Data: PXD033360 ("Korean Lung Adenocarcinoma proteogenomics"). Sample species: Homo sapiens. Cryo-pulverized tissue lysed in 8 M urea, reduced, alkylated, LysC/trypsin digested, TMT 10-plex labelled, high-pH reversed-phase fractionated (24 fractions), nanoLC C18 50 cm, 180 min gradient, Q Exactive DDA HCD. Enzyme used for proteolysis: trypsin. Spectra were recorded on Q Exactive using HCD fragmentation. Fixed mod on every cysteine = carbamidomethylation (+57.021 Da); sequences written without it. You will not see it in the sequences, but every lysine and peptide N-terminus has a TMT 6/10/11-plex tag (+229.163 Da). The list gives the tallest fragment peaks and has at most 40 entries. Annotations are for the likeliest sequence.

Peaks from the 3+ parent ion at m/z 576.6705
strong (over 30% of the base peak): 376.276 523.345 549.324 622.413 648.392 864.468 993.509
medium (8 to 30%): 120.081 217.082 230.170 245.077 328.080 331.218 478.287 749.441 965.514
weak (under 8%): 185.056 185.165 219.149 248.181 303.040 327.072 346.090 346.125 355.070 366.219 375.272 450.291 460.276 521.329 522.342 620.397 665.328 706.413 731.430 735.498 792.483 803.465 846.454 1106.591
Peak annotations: 120.081 Imm-F, 217.082 internal TD, 230.170 cleaved tag, 245.077 internal DE, 331.218 b1, 346.125 internal TDE, 376.276 y1, 450.291 a2, 460.276 b2-H2O, 478.287 b2, 521.329 a3, 523.345 y2, 549.324 b3, 620.397 a4, 622.413 y3, 648.392 b4, 731.430 b5-H2O, 735.498 y4, 749.441 b5, 846.454 b6-H2O, 864.468 b6, 965.514 a7, 993.509 b7, 1106.591 b8
Proposed peptide: TFAVTDELVFK (confidence 0.99)
PTMs: only the fixed ones
Error: -0.8 ppm
Share of listed intensity explained: 89%
Bonds covered: 10 of 10
Protein's organism: Homo sapiens